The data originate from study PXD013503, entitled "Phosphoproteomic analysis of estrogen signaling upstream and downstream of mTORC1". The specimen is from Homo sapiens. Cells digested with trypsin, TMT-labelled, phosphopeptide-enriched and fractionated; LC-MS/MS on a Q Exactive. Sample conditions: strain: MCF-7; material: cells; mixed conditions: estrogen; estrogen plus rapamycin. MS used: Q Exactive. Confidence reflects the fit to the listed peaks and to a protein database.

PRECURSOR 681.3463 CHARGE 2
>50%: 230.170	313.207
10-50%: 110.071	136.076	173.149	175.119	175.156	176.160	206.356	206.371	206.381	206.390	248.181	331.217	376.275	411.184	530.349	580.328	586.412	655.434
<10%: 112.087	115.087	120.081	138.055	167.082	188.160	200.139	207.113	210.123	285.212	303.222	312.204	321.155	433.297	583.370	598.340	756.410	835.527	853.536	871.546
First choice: [+229.1629]-T[+79.9663]PTS[+79.9663]PIK[+229.1629], probability 0.65 / [+229.1629]-T[+79.9663]PTS[+79.9663]PLK[+229.1629], probability 0.30
Marked peaks under the best match: intact tag at 230.170, y1 at 376.275, b1 at 411.184, y3 at 586.412, y4-H3PO4 at 655.434, y6-H3PO4 at 853.536